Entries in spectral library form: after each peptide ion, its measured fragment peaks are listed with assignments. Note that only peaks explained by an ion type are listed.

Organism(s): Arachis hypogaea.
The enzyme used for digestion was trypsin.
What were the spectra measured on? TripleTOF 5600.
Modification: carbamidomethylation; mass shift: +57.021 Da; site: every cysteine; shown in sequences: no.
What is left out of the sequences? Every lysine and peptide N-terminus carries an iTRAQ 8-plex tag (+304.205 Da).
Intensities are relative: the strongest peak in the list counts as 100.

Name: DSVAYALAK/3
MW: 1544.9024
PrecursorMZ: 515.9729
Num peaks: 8
136.0739 99 immonium Y
420.2375 38 b1
451.3176 100 y1
507.2739 19 b2
522.3586 13 y2
677.3717 33 b4
840.4312 13 b5
1024.5658 30 b7
Conf.: 99%

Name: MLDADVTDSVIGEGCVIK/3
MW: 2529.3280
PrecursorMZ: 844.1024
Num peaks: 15
436.2510 38 b1
451.3166 100 y1
549.3279 21 b2
564.4059 57 y2
663.4681 30 y3
664.3764 40 b3
735.3985 15 b4
823.5069 21 y4
880.5261 26 y5
949.4979 37 b6
1050.5344 16 b7
1165.5885 24 b8
1179.6689 20 y8
1234.5900 51 b9-H2O
1252.6062 25 b9
Conf.: 99%

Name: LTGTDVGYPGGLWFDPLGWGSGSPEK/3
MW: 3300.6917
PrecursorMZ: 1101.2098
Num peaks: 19
183.1470 31 internal PL-CO
211.1424 15 internal PL
212.1005 42 internal PGG
268.1640 19 internal PLG
325.1862 26 internal PGGL
418.2940 66 b1
451.3130 49 y1
519.3433 20 b2
677.4115 94 b4
764.4523 16 y4
792.4388 100 b5
891.5107 26 b6
948.5309 89 b7
965.5249 46 y7
1083.6030 53 a8
1111.5950 98 b8
1322.6865 18 b11
1418.7670 19 y11
1435.7556 16 b12
Conf.: 99%